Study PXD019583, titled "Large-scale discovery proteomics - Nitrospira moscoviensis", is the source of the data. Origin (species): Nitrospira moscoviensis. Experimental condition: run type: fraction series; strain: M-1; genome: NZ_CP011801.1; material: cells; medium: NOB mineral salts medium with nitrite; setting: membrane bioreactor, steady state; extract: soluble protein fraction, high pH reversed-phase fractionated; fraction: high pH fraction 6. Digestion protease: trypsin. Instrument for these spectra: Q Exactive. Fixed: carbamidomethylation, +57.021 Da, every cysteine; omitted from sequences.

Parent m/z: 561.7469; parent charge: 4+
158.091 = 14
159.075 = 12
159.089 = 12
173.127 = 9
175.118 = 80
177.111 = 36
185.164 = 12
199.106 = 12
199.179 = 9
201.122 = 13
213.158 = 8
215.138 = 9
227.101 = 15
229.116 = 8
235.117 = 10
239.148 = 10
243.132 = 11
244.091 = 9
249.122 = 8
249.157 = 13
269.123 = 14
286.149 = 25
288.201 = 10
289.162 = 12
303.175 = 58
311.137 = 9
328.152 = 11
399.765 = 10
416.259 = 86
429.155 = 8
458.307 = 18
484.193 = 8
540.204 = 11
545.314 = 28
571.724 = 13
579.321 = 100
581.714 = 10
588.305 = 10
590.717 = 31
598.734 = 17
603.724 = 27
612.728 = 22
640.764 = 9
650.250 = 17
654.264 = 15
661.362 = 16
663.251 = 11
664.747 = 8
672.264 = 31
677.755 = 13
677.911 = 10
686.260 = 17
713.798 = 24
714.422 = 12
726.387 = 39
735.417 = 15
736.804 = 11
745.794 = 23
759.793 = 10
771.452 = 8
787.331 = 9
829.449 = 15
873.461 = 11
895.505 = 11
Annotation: y(4) (579.321), y(3) (416.259), y(1) (175.118), y(2) (303.175), y(5) (726.387), b(11)-H2O^2+ (603.724), y(2)-NH3 (286.149), b(11)^2+ (612.728), b(12)^2+ (686.260), y(1)-NH3 (158.091), int. SL (201.122), int. TG (159.075), y(6) (873.461), b(13)^2+ (759.793), int. SL-CO (173.127), int. FY (311.137), int. TF (249.122)
What it could be:
* M(ox)TGSSLPEHETFFFYLQR + a calcium ion in place of two protons (+37.947 Da) (site open): 40%
* anything else: 60%
Neutral mass: 2242.958 Da